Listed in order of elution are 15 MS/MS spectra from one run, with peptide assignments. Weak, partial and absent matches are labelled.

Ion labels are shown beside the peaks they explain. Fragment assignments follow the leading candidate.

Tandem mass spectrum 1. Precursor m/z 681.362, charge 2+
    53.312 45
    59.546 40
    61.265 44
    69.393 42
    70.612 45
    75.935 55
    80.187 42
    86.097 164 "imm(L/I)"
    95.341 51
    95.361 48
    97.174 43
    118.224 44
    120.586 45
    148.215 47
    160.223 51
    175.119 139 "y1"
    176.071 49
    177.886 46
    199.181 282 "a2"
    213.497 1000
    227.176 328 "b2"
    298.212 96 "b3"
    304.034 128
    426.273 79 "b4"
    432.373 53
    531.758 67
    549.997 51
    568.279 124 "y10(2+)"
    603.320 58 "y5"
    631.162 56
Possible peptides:
#1 ILAQGFEANKDR [good, 90%]

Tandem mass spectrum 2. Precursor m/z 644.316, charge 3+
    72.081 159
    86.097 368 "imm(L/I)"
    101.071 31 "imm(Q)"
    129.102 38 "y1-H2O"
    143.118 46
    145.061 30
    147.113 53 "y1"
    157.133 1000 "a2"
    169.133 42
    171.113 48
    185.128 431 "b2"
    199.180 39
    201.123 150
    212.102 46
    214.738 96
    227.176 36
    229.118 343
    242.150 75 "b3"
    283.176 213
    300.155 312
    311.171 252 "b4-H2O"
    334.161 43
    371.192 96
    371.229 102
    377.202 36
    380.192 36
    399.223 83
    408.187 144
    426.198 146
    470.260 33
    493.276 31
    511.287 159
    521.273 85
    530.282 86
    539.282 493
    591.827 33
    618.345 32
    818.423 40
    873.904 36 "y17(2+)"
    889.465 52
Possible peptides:
#1 AIGSGSEAAQQGLQDAYHK [tentative, 60%]
Further peaks fit a co-eluting peptide: VEAVAAEIQTEK [z=2] - 229.118 (b2) | 300.155 (b3) | 377.202 (y3) | 399.223 (b4) | 470.260 (b5) | 618.345 (y5) | 818.423 (y7) | 889.465 (y8)

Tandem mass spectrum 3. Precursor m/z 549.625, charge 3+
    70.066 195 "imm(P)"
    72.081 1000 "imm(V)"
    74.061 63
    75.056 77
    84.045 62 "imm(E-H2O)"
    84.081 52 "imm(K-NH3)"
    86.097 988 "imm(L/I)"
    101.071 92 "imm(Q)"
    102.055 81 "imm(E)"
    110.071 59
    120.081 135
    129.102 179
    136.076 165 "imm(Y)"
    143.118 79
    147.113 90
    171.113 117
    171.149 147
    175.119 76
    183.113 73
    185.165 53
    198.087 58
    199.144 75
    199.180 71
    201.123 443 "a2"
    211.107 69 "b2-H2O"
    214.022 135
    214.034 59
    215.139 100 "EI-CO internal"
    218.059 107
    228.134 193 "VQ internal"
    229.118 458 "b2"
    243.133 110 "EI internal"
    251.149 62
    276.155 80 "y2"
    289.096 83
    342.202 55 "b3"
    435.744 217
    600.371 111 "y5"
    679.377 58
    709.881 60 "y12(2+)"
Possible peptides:
#1 VEIEVQAYDPVKKE [good, 90%]

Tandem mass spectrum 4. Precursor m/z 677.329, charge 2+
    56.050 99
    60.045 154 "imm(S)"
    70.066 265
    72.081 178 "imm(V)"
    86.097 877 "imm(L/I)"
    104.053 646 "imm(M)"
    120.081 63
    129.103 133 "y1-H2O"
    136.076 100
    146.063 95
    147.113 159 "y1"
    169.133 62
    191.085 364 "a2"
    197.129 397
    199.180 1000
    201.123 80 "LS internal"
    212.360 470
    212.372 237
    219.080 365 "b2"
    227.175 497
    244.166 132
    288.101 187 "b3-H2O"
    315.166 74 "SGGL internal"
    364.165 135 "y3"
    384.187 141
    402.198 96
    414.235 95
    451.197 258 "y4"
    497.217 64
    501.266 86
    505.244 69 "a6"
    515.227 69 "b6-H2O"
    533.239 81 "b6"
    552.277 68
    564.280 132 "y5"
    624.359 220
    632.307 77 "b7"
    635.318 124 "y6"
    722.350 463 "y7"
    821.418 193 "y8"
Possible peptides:
#1 MSSGGLVSALSGC[Carbamidomethyl]K [firm, 99%]

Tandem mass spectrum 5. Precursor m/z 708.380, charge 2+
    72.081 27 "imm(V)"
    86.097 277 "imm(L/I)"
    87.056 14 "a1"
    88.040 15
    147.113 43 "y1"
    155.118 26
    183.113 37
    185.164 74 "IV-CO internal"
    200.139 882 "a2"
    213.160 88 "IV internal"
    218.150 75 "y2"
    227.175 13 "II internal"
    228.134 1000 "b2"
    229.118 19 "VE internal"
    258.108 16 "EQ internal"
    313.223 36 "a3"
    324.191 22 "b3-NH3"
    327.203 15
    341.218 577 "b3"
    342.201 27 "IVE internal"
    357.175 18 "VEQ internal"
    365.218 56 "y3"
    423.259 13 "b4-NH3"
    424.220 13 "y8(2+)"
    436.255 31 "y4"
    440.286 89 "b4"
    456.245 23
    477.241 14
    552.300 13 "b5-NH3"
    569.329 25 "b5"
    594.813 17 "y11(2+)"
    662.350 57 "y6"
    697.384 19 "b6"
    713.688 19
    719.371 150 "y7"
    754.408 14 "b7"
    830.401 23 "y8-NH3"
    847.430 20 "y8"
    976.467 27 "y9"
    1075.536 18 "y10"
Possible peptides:
#1 NIIVEQGPEAFAK [firm, 99%]

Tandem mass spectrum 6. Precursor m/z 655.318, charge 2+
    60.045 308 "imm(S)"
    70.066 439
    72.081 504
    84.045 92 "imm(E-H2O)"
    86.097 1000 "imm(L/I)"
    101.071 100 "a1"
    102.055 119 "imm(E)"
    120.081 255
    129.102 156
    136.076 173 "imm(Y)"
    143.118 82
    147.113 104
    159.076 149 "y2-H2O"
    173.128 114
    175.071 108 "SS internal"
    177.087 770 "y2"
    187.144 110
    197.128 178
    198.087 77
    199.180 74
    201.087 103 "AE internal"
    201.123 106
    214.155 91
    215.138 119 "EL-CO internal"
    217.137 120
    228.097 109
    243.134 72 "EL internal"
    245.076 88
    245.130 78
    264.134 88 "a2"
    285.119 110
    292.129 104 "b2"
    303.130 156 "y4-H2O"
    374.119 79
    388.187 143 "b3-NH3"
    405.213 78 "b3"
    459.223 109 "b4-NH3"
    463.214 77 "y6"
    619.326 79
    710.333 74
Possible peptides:
#1 QYLAELEAAGSSA [good, 90%]

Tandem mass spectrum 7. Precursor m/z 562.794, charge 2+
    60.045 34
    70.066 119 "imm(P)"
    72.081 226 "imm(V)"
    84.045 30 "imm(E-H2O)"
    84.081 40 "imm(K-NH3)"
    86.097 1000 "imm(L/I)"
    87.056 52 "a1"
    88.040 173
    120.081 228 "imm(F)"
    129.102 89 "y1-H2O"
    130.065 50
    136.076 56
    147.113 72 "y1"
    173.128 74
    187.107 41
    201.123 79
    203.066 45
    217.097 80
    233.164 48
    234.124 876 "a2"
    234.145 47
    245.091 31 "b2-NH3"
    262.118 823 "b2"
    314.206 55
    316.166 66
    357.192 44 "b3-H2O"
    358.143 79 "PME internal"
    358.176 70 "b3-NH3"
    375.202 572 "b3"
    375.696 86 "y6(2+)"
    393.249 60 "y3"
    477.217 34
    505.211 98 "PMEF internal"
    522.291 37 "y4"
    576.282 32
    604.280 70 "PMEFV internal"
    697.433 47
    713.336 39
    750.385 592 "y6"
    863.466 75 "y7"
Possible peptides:
#1 NFIPMEFVK [firm, 99%]

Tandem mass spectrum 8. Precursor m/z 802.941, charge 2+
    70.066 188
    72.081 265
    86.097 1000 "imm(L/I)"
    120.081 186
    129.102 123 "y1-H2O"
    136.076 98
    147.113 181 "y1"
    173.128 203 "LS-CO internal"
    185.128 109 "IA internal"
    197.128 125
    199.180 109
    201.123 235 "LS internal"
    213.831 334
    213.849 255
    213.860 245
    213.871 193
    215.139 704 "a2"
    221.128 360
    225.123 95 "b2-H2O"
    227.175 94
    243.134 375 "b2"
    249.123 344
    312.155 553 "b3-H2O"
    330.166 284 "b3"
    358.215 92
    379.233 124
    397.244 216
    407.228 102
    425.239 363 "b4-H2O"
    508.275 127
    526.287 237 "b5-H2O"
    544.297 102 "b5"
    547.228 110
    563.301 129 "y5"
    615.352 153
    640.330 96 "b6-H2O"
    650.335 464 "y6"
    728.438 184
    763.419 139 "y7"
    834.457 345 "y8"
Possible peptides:
#1 ELSITNIAISTSDLK [firm, 99%]

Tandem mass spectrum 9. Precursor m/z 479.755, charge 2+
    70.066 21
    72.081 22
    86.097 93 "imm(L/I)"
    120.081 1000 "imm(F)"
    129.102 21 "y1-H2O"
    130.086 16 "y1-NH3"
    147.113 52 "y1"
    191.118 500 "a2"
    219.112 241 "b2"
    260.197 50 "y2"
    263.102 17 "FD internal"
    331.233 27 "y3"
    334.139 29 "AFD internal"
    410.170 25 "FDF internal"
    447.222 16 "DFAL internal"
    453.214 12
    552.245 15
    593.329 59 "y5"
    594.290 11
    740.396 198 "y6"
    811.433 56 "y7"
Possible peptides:
#1 FAFDFALK [firm, 99%]

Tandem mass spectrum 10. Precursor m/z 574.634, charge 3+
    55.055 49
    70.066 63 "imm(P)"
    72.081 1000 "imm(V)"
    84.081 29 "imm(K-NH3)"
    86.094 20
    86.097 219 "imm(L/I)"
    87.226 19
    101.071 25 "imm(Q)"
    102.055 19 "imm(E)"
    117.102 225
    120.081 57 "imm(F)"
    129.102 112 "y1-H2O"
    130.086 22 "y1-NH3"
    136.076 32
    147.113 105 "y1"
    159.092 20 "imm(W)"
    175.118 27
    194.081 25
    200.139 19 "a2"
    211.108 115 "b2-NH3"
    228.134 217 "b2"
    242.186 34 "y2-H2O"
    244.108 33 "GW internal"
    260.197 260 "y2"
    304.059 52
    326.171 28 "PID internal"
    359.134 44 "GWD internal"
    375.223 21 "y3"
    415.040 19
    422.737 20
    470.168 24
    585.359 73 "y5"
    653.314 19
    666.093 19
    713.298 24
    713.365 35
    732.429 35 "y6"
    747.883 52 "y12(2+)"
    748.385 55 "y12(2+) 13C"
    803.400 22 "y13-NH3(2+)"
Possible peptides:
#1 VQGWDFEKFPIDLK [good, 90%]

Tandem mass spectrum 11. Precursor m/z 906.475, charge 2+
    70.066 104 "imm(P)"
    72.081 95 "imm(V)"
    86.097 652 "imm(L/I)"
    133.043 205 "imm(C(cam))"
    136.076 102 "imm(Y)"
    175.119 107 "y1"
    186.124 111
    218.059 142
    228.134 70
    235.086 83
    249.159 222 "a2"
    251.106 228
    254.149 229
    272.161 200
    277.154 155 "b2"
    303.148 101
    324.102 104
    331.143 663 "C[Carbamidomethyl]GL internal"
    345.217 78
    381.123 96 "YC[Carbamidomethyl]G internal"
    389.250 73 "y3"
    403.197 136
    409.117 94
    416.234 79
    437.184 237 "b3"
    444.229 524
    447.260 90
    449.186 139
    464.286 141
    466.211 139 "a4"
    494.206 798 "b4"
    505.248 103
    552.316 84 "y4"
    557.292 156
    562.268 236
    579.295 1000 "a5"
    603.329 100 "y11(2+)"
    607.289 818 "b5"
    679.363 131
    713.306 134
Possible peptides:
#1 LYC[Carbamidomethyl]GLPGLATDVYTLR [good, 90%]

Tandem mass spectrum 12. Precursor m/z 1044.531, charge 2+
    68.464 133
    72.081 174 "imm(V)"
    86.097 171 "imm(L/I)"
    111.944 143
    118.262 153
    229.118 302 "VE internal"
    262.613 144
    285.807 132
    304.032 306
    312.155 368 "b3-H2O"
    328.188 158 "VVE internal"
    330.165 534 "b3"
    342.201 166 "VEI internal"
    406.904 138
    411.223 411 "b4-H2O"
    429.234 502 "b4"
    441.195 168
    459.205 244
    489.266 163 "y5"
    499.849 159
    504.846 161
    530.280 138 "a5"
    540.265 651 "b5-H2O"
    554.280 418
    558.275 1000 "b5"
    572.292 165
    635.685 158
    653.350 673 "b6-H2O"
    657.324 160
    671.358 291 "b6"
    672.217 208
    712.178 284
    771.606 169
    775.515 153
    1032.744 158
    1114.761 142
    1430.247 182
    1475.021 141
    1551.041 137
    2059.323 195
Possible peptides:
#1 ETVVEIPTTTWNDIGGLDK [good, 90%]

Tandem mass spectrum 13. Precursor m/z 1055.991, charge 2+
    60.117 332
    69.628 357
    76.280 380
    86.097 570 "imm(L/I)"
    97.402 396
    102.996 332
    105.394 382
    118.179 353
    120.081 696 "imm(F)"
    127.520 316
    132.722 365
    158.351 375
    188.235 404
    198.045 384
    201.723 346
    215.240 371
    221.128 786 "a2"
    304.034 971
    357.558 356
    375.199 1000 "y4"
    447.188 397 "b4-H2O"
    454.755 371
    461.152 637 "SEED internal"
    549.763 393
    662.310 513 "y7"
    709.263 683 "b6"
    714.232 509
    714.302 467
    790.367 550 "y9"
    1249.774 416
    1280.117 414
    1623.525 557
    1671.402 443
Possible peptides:
#1 TFSEEDILSAIDAGSAEGGNK [tentative, 60%]

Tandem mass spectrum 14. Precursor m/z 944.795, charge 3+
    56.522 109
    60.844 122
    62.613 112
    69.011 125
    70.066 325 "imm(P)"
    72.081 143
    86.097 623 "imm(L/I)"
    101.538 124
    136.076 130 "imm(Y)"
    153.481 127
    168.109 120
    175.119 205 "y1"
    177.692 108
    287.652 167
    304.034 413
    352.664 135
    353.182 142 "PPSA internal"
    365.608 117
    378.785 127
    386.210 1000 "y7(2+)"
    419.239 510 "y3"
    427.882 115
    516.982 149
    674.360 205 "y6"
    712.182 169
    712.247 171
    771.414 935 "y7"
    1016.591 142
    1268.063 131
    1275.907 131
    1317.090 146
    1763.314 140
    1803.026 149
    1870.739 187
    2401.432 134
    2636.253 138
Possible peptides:
#1 YAGNNNIIIAQMDATENDIPPSAPFR [tentative, 60%]

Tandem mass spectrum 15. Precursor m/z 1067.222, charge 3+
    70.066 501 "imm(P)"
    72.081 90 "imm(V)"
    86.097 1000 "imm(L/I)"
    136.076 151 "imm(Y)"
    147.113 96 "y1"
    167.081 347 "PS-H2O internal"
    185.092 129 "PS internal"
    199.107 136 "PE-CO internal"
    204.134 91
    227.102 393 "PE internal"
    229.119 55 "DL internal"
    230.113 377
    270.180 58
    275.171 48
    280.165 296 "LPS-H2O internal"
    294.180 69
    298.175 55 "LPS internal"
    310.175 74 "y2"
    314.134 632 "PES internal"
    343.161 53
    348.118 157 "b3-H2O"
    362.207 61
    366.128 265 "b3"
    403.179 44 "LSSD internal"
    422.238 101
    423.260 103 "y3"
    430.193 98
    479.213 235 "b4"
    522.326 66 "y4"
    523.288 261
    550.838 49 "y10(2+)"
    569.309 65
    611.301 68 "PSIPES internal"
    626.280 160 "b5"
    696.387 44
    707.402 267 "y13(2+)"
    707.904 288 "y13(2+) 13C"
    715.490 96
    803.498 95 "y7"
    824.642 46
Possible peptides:
#1 DSYLFGQYLSSDLPSIPESPSLPAIVLYK [good, 90%]

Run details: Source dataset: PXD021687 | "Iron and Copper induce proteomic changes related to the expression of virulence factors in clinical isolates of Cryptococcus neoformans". The material is from Cryptococcus neoformans VNI. Cleavage enzyme: trypsin. Instrument | Q Exactive HF.